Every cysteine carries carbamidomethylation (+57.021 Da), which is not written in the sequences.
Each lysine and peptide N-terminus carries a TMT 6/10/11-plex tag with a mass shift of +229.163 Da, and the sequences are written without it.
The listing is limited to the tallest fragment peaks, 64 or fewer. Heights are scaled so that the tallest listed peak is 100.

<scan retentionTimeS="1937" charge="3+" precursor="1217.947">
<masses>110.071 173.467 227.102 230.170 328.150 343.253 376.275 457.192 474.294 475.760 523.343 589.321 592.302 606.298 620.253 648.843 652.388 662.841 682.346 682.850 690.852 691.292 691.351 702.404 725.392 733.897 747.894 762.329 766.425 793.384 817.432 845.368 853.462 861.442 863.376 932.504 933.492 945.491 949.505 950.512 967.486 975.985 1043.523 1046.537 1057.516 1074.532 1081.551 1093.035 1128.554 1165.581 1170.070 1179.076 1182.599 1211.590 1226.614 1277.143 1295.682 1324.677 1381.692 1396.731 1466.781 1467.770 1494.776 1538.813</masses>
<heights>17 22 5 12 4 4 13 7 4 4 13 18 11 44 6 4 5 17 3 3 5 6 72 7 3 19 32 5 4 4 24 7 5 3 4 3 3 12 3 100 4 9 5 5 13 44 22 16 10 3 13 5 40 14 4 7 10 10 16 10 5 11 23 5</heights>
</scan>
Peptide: LMDIDQEHLGIPETEYAATITMPSNEFK [0.99]
Monoisotopic mass: 3650.8254 Da
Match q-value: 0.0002
From protein: Proliferating cell nuclear antigen (CTHT_0061010, G0SF70)
Protein positions: 118-145
Protein's organism: Chaetomium thermophilum
Order taken from the database: P12-E15
Fragment matches:
Imm-H: 110.071
internal PE: 227.102
whole tag: 230.170
internal PET: 328.150
b1: 343.253
y1: 376.275
internal PETE: 457.192
b2: 474.294
y6++: 475.760
y2: 523.343
b3: 589.321
b8++: 606.298
internal PETEY: 620.253
y3: 652.388
b9++: 662.841
b10-H2O++: 682.346
b10-H2O++ M+1: 682.850
internal PETEYA: 691.292
b10++: 691.351
b4: 702.404
b11++: 747.894
y4: 766.425
b5: 817.432
y5: 853.462
y6-H2O: 932.504
y6-NH3: 933.492
b6: 945.491
y6: 950.512
b15++: 975.985
a7: 1046.537
b16++: 1057.516
b7: 1074.532
y7: 1081.551
b17++: 1093.035
b18++: 1128.554
y8-NH3: 1165.581
b19-H2O++: 1170.070
b19++: 1179.076
y8: 1182.599
b8: 1211.590
b20-H2O++: 1226.614
b21-H2O++: 1277.143
y9: 1295.682
b9: 1324.677
b10: 1381.692
y10: 1396.731
a11: 1466.781
y11: 1467.770
b11: 1494.776
y12: 1538.813

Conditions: Source species: Thermochaetoides thermophila. The sample: strain: CGMCC 3.17990; material: mycelium; medium: CCM medium; time: 3 days growth; temperature: 30, 50 and 55 °C mixed in one TMT set; fraction: 15. The proteins were cleaved with trypsin. Which instrument and fragmentation? Q Exactive Plus and HCD.